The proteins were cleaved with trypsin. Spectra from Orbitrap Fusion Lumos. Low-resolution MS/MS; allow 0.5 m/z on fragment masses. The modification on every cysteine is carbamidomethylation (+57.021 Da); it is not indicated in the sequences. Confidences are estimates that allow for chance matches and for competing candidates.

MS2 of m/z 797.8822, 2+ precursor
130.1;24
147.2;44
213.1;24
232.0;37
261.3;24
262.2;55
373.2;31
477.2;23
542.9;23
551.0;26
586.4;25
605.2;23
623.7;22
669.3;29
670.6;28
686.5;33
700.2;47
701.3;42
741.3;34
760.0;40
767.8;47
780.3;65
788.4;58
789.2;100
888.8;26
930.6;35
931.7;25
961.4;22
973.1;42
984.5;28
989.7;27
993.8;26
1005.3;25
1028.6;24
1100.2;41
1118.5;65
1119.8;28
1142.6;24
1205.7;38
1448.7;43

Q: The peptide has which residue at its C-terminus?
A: Residue: lysine (K).

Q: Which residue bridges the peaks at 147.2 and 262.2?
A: A residue mass of 115.0, that of aspartate (D), matches the observed gap of 115.0.

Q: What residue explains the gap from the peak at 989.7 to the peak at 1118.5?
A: The step is 128.8; glutamate (E) has residue mass 129.0 and matches it.

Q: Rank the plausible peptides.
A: RSEVVESTTESQDK (99%)

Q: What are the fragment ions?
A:
130.1 y1-NH3
147.2 y1
262.2 y2
373.2 b3
477.2 y4
700.2 b6
789.2 prec-H2O 2+
989.7 b9
1118.5 b10
1205.7 b11
1448.7 b13

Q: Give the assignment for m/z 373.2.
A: m/z 373.2 is assigned as b3, that is, the first 3 residues (RSE), charge 1+.

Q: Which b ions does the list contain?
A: b3, b6, b9, b10, b11 and b13.

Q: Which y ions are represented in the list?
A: y1, y2 and y4.